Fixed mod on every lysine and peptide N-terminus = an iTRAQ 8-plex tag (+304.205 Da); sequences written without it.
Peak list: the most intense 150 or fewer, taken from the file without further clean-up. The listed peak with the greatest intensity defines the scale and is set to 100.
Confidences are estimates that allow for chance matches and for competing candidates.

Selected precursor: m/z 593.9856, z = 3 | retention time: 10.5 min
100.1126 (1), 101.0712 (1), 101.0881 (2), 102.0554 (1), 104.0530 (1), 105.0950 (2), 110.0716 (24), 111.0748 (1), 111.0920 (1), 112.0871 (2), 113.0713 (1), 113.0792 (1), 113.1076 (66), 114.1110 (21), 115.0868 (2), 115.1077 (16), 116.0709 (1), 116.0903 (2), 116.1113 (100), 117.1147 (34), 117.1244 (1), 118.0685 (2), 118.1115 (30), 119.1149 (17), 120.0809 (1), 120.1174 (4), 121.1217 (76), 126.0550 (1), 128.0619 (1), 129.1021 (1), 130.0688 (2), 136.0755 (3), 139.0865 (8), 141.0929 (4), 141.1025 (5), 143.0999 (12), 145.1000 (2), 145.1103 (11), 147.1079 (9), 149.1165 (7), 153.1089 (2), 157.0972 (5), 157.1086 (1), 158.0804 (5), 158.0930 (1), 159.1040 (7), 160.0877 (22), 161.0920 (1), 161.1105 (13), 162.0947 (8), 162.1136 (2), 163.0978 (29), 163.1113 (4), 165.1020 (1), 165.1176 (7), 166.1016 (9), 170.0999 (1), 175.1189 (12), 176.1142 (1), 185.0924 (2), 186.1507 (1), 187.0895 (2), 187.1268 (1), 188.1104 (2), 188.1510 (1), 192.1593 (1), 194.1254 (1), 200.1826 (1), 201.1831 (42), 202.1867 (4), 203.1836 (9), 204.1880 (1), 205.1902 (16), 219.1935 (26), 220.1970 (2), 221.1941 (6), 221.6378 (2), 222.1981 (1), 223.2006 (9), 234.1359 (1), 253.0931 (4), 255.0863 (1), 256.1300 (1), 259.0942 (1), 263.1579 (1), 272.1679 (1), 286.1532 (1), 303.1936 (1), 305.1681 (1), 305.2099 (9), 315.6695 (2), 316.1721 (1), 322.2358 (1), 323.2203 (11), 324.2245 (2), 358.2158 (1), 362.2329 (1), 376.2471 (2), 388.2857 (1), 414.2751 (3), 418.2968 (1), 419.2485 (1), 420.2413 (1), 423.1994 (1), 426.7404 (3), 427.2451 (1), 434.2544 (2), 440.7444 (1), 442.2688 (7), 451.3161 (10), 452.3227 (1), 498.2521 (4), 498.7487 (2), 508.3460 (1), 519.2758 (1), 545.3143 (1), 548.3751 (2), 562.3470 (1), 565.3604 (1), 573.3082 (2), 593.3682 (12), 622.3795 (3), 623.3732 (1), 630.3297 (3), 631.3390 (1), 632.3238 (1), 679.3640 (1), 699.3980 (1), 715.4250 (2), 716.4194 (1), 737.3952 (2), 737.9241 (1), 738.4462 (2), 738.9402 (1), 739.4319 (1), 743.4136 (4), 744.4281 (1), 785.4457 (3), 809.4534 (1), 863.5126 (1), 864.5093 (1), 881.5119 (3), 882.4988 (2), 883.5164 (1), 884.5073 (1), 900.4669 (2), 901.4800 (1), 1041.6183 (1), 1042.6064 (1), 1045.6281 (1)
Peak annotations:
imm(M) 104.05
imm(H) 110.07
imm(H) iso1 111.07
tag reporter 113.11
tag reporter 114.11
tag reporter 115.11
tag reporter 116.11
tag reporter 117.11
tag reporter 118.11
tag reporter 119.11
tag reporter 120.12
tag reporter 121.12
imm(Y) 136.08
b1++ 221.64
tag ion 305.21
b3++ 315.67
b3++ iso1 316.17
a1 414.28
b5++ 440.74
b1 442.27
y1 451.32
y1 iso1 452.32
b6++ 498.25
a2 545.31
y2 565.36
b2 573.31
y3 622.38
b3 630.33
b3 iso1 631.34
b4 743.41
y4 785.45
y5 900.47
Top hit: HMGLHDYGNK (confident, 99%)
Chemical formula: C64[13C]14H122N22[15N]2O21S
Error: +0.1 ppm
Backbone bonds with an ion: 9 of 9
Measured neutral mass: 1778.935 Da
Order taken from the database: none

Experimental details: Taxon: Acanthochromis polyacanthus. Conditions of this sample: material: whole brain; time: juvenile, 5 weeks old; extract: protein, tryptic peptides, SCX fractionated; mixed channels: control and elevated CO2 (short-term, long-term, inter-generational) for sensitive and tolerant parental phenotypes. Proteolysis: trypsin. Instrument | Q Exactive HF.